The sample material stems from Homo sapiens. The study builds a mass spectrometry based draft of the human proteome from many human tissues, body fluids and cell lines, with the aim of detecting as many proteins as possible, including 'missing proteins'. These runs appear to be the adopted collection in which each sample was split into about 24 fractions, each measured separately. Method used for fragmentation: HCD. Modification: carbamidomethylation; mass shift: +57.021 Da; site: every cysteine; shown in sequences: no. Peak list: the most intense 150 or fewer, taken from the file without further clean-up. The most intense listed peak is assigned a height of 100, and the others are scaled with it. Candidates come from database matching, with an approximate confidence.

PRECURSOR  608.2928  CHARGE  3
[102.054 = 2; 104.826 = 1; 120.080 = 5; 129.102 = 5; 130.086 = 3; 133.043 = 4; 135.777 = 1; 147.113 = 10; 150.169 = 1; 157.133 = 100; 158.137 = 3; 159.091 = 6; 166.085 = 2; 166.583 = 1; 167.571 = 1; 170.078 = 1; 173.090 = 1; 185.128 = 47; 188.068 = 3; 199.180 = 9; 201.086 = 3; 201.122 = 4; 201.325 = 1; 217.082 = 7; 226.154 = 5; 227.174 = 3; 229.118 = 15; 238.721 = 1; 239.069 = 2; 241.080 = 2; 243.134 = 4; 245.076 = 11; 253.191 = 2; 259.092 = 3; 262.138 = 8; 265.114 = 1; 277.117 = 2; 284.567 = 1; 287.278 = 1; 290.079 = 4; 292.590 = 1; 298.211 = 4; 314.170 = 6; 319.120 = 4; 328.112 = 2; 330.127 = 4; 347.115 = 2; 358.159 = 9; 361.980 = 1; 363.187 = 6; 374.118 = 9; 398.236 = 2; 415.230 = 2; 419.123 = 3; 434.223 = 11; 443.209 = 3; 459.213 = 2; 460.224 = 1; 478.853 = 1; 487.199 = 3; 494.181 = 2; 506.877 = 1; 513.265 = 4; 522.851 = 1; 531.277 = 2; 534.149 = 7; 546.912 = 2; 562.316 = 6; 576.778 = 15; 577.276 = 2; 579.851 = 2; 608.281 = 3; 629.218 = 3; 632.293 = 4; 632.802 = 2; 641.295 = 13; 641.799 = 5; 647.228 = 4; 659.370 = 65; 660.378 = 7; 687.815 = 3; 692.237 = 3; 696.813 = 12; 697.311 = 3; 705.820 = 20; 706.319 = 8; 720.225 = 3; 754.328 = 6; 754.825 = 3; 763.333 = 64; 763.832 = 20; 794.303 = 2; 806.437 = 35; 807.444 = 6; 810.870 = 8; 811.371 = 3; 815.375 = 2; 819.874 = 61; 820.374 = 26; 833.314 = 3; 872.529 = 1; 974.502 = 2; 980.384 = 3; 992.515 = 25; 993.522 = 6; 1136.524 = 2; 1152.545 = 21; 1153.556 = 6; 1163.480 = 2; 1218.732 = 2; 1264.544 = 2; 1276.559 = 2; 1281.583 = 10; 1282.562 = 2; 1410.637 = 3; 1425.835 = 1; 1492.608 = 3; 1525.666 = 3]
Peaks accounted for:
  147.11 y1 +K
  262.14 y2 +D
  363.19 y3 +T
  434.22 y4 +A
  562.32 y5 +K
  659.37 y6 +P
  806.44 y7 +F
  992.52 y8 +W
  1152.55 y9 +C
  576.78 y9++
  1281.58 y10 +E
  641.30 y10++
  1410.64 y11 +E
  705.82 y11++
  1525.67 y12 +D
  763.33 y12++
  819.87 y13++ +L
  185.13 b2 +AL
  298.21 b3 +L
  129.10 y1-H2O
  130.09 y1-NH3
  173.09 y3-H2O++
  974.50 y8-H2O
  632.29 y10-H2O++
  696.81 y11-H2O++
  754.33 y12-H2O++
  810.87 y13-H2O++
  157.13 a2
  199.18 internal-LL-CO
  201.12 internal-LD-CO
  217.08 internal-TD
  226.15 internal-PK
  227.17 internal-LL
  229.12 internal-LD
  241.08 internal-EE-H2O
  245.08 internal-DE
  259.09 internal-EE
  290.08 internal-EC
  319.12 internal-CW-CO
  347.12 internal-CW
  358.16 internal-LDE
  374.12 internal-DEE
  398.24 internal-PKAT
  419.12 internal-EEC
  487.20 internal-LDEE
  494.18 internal-CWF
  513.27 internal-PKATD
  534.15 internal-DEEC
  102.05 immonium E
  120.08 immonium F
  133.04 immonium C(cam)
  159.09 immonium W
  158.14 a2 13C
  577.28 y9++ 13C
  641.80 y10++ 13C
  660.38 y6 13C
  697.31 y11-H2O++ 13C
  706.32 y11++ 13C
  754.83 y12-H2O++ 13C
  763.83 y12++ 13C
  807.44 y7 13C
  811.37 y13-H2O++ 13C
  820.37 y13++ 13C
  993.52 y8 13C
  1153.56 y9 13C
Leading candidate: ALLDEECWFPKATDK
Assignment confidence: confident
PTMs: only the fixed ones
Molecular formula: C82H123N19O26S
Calculated monoisotopic mass: 1821.8607 Da
Share of listed intensity explained: 88%
Backbone bonds with an ion: 13 of 14
Measured neutral mass: 1821.857 Da